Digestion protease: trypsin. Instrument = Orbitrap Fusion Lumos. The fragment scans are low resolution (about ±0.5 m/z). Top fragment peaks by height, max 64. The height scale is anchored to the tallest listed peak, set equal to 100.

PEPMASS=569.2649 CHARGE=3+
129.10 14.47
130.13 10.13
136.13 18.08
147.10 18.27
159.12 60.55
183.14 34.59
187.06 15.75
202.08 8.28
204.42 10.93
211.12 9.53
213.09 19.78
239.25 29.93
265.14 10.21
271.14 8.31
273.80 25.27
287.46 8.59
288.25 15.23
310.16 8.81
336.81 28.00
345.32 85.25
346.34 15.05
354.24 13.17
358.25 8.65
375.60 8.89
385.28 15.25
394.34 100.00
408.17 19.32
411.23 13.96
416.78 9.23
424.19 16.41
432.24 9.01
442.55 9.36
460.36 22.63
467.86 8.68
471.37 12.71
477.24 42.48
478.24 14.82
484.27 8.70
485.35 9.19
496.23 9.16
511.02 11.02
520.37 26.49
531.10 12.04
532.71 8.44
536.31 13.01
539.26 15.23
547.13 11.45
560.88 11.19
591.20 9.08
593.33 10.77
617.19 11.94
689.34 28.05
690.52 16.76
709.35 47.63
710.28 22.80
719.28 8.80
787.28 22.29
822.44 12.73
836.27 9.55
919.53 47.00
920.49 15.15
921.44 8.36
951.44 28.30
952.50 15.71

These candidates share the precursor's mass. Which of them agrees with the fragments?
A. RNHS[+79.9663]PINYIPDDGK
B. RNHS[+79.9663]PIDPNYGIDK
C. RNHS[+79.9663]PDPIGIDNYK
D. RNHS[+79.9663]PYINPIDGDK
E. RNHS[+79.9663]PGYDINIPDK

C, sequence RNHS[+79.9663]PDPIGIDNYK.

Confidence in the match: 99%
Identified fragments: y1 147.10, y2 310.16, y3 424.19, y4 539.26, y6 709.35, y7 822.44, y8 919.53, y8²⁺ 460.36, b2 271.14, b3 408.17, b5²⁺ 336.81, b6 787.28, b6²⁺ 394.34, b4-H3PO4 477.24, b4-H3PO4²⁺ 239.25, b6-H3PO4 689.34, b6-H3PO4²⁺ 345.32, a1 or y1-H2O 129.10, b4-H3PO4 iso1 478.24, y6 iso1 710.28, y8 iso1 920.49